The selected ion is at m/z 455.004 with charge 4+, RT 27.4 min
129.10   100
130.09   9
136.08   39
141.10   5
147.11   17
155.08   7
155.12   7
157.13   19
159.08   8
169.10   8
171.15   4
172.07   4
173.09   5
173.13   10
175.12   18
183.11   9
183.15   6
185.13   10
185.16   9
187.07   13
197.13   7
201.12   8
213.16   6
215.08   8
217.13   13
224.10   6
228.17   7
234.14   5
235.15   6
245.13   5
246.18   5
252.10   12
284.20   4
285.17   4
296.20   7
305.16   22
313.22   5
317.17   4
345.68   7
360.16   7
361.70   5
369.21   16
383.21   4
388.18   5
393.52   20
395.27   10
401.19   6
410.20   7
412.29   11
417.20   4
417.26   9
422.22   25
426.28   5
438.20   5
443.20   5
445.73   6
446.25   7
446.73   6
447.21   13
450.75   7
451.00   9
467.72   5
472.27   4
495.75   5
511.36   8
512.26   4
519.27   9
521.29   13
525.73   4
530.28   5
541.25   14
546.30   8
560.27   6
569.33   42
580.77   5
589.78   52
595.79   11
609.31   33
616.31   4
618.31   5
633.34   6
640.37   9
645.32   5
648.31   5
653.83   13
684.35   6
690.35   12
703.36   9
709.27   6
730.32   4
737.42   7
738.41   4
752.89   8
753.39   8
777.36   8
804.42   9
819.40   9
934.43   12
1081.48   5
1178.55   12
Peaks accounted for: 147.11 [y1 +K]; 417.26 [y3 +NR]; 546.30 [y4 +E]; 633.34 [y5 +S]; 317.17 [y5++]; 690.35 [y6 +G]; 345.68 [y6++]; 819.40 [y7 +E]; 410.20 [y7++]; 934.43 [y8 +D]; 467.72 [y8++]; 1081.48 [y9 +F]; 541.25 [y9++]; 1178.55 [y10 +P]; 589.78 [y10++]; 393.52 [y10+++]; 653.83 [y11++ +K]; 703.36 [y12++ +V]; 752.89 [y13++ +V]; 313.22 [b3 +KAI]; 412.29 [b4 +V]; 511.36 [b5 +V]; 129.10 [y1-H2O]; 130.09 [y1-NH3]; 616.31 [y5-NH3]; 401.19 [y7-H2O++]; 580.77 [y10-H2O++]; 183.11 [b2-NH3]; 296.20 [b3-NH3]; 395.27 [b4-NH3]; 450.75 [parent-NH3++++]; 284.20 [int AIV]; 360.16 [int PFD]; 451.00 [parent-NH3++++ iso1]; 753.39 [y13++ iso1]
Best hit: KAIVVKPFDEGSENRK (99%)
Formula: C80H133N23O25
Monoisotopic mass: 1815.9843 Da
Intensity explained: 42%
Bonds covered: 12 of 15
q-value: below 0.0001
Source protein: 60S ribosomal protein L27 (Esi_0016_0132, D7FLL5)
Species: Ectocarpus siliculosus
Precursor neutral mass: 1815.987 Da

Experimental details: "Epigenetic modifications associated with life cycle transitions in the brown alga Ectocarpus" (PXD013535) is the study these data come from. Taxon: Ectocarpus siliculosus. Enzyme: trypsin. Instrument used: Q Exactive HF-X. Fragmentation used: HCD.